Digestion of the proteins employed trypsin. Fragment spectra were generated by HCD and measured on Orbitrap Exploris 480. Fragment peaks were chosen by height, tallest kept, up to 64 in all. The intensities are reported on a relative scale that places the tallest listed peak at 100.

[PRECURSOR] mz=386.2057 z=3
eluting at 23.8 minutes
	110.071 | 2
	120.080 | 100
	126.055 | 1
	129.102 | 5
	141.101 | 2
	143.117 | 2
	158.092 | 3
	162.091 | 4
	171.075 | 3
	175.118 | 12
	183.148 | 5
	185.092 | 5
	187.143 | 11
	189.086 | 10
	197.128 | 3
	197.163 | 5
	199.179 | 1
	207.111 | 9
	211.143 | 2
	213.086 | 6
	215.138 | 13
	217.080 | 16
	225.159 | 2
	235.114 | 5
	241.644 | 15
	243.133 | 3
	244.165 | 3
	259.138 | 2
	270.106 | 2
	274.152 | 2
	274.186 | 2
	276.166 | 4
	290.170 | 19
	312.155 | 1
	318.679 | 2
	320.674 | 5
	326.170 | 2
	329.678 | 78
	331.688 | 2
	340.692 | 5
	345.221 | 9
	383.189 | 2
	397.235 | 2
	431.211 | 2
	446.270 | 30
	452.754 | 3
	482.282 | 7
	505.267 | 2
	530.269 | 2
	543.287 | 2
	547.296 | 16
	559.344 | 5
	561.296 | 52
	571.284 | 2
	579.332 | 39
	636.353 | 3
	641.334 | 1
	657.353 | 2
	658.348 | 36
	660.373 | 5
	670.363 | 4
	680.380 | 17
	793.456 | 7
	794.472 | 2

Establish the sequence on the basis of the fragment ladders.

The neutral mass calculated from the precursor m/z 386.2057 and charge 3+ is 1155.595 Da.

Reading from the C-terminal end, the y series starts at water plus a proton (19.018):
y1 175.118: +156.100 = R
y2 274.186: +99.068 = V
y3 345.221: +71.035 = A
y4 482.282: +137.061 = H
y5 579.332: +97.050 = P
y6 680.380: +101.048 = T
y7 793.456: +113.076 = L/I
Remaining mass between the last y ion and MH+: 363.15 = an unresolved gap

Putting the steps together: (363.15 Da)LTPHAVR. This is not a full sequence. L is written for L/I.

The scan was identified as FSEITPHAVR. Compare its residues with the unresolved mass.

FSE weighs 363.143, for the gap of 363.15.
The whole peptide comes to 1155.604 Da, against 1155.595 measured.

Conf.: confident, 99%
Fragment assignments: 120.080 imm(F), 579.332 y5, 290.170 y5²⁺, 680.380 y6, 217.080 internal-SE, 241.644 y4²⁺, 215.138 internal-IT, 175.118 y1, 187.143 internal-IT-CO, 189.086 internal-SE-CO, 345.221 y3, 207.111 a2, 793.456 y7, 482.282 y4, 340.692 y6²⁺, 197.128 internal-IT-H2O, 243.133 internal-EI, 452.754 y8-H2O²⁺, 158.092 y1-NH3, 110.071 imm(H), 505.267 y9²⁺, 431.211 internal-SEIT, 331.688 y6-H2O²⁺, 397.235 y7²⁺, 274.186 y2